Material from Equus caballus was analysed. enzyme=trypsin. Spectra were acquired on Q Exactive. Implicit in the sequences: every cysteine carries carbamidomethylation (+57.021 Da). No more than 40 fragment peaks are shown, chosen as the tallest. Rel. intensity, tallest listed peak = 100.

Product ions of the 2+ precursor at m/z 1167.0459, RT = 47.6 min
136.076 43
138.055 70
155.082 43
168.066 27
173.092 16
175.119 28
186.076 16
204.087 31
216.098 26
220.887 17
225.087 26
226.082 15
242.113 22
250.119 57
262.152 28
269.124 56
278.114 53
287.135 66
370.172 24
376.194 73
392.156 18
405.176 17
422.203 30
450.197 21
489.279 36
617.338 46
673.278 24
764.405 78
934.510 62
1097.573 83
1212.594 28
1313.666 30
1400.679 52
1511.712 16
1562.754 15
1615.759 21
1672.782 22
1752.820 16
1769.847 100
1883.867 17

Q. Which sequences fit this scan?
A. ATNYNPGSQSTDYGIFQINSR [99%]

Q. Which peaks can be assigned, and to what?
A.
175.119  y1+
262.152  y2+
376.194  y3+
489.279  y4+
617.338  y5+
764.405  y6+
934.510  y8+
1097.573  y9+
1212.594  y10+
1400.679  y12+
1615.759  y14+
1672.782  y15+
1769.847  y16+
173.092  b2+
287.135  b3+
450.197  b4+
1511.712  y13-NH3+
1752.820  y16-NH3+
155.082  b2-H2O+
269.124  b3-H2O+
422.203  a4+
216.098  int(TN)
242.113  int(PGS)
250.119  int(NY-CO)
278.114  int(NY)
370.172  int(PGSQ)
392.156  int(NYN)
136.076  Y immonium

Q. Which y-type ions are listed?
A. y1, y2, y3, y4, y5, y6, y8, y9, y10, y12, y14, y15 and y16.

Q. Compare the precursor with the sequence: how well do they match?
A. Theory gives m/z 1167.0433; the error is then +2.2 ppm.